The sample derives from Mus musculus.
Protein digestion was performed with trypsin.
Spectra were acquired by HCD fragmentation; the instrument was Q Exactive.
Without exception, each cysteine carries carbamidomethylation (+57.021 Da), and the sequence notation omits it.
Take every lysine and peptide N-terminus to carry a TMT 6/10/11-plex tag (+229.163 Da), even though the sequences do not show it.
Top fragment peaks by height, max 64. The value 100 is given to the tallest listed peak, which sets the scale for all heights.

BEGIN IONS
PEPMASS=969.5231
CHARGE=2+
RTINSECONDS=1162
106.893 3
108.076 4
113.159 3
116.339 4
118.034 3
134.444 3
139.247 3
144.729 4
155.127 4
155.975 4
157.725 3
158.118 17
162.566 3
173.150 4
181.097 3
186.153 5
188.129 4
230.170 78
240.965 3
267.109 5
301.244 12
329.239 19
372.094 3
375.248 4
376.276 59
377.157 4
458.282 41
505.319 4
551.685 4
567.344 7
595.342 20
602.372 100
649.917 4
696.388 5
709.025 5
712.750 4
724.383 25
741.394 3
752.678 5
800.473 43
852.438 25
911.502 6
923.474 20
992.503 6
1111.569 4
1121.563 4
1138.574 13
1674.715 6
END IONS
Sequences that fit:
1. VEHEQASQPTPEK - 99%
Modified residues: only the fixed ones; Calculated monoisotopic mass: 1937.0260 Da; Explained intensity: 79%; Bond coverage: 10 of 12; Protein match: Dystrobrevin alpha (Dtna, Q9D2N4); Species: Mus musculus; Neutral mass: 1937.032 Da; Order taken from the database: S7-Q8, P9-T10
Marked peaks: 602.372: y3; 230.170: intact tag; 376.276: y1; 800.473: y5; 458.282: b2; 724.383: b4; 852.438: b5; 923.474: b6; 595.342: b3; 329.239: b1; 1138.574: b8; 301.244: a1; 567.344: a3; 992.503: b7-H2O; 911.502: y6-NH3; 267.109: internal EH; 696.388: a4; 505.319: y2